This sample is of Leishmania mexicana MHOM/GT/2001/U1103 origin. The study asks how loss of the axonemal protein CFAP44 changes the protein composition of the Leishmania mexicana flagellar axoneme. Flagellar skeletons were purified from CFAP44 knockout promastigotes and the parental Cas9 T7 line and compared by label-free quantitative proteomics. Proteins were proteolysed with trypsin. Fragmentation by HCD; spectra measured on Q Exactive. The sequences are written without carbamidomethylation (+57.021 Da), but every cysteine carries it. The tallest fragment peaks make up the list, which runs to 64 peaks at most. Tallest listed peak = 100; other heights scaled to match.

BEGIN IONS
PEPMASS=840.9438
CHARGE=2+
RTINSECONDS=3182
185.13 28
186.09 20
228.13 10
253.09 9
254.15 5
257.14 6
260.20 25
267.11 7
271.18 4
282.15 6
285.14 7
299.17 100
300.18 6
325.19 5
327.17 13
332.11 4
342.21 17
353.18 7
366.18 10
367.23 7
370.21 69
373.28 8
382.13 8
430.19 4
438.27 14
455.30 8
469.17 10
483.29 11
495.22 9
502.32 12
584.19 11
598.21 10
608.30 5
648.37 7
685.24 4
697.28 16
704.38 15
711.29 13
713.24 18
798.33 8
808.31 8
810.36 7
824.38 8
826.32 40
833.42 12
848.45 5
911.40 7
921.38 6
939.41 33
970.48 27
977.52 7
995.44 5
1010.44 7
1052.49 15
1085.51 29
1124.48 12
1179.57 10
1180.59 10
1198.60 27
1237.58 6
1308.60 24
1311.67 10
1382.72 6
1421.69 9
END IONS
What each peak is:
260.20 y2
373.28 y3
502.32 y4
704.38 y6
833.42 y7
970.48 y8
1085.51 y9
1198.60 y10
1311.67 y11
1382.72 y12
185.13 b2
299.17 b3
370.21 b4
483.29 b5
848.45 b8
1179.57 b11
1308.60 b12
1421.69 b13
1180.59 y10-H2O
282.15 b3-NH3
353.18 b4-NH3
271.18 a3
342.21 a4
455.30 a5
186.09 internal NA
228.13 internal LN
253.09 internal DH
267.11 internal HE
332.11 internal ESD
366.18 internal IDH
382.13 internal DHE
469.17 internal DHES
495.22 internal IDHE
Match: ALNAIIDHESDELLK
Est. probability: 99%
Lower-ranked matches: none found
Modified residues: none | Formula: C73H121N19O26 | Error: +0.0 ppm | Bonds covered: 11 of 14 | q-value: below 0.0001 | Protein: Paraflagellar rod component (LMXM_09_1320, E9AMY4) | Protein positions: 407-421 | Taxon: Leishmania mexicana | Measured neutral mass: 1679.873 Da